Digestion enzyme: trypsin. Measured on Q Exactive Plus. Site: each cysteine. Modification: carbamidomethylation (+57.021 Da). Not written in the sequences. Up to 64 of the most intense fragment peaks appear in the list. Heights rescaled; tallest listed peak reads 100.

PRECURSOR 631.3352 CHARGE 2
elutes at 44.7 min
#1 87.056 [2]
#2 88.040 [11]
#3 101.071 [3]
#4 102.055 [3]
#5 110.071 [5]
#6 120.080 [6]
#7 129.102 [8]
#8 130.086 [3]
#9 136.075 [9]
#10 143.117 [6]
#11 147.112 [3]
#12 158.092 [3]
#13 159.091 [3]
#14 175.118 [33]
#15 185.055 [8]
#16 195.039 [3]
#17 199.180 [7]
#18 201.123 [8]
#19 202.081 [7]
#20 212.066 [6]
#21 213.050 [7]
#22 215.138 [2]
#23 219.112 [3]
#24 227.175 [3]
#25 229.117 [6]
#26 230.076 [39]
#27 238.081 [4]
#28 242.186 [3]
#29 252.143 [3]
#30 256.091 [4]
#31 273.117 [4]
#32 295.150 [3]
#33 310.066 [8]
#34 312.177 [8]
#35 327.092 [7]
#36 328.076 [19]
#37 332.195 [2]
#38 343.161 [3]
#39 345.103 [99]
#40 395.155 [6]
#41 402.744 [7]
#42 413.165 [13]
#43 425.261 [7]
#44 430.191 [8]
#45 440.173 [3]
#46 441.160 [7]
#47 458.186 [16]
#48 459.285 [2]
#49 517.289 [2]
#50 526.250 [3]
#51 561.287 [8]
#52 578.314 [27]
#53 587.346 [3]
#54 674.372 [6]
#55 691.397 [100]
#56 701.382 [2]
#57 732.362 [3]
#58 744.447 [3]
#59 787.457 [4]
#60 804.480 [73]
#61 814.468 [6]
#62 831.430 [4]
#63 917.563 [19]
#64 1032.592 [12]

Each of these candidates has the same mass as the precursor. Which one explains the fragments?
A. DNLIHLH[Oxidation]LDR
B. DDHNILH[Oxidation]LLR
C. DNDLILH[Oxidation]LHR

C - DNDLILH[Oxidation]LHR. Counting the matched b and y ions gives 4 for A, 1 for B and 13 for C.

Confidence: probable
Assigned peaks:
mz,ion
87.056,imm N
88.040,a1
110.071,imm H
158.092,y1-NH3
175.118,y1
199.180,int LI-CO
201.123,int DL-CO
202.081,a2
212.066,b2-H2O
213.050,b2-NH3
227.175,int LI
229.117,int DL
230.076,b2
295.150,y2-NH3
312.177,y2
327.092,b3-H2O
328.076,b3-NH3
343.161,int NDL
345.103,b3
402.744,y6²⁺
425.261,y3
430.191,a4
440.173,b4-H2O
441.160,b4-NH3
458.186,b4
459.285,y7²⁺
517.289,int LH[Oxidation]LH
561.287,y4-NH3
578.314,y4
674.372,y5-NH3
691.397,y5
787.457,y6-NH3
804.480,y6
917.563,y7
1032.592,y8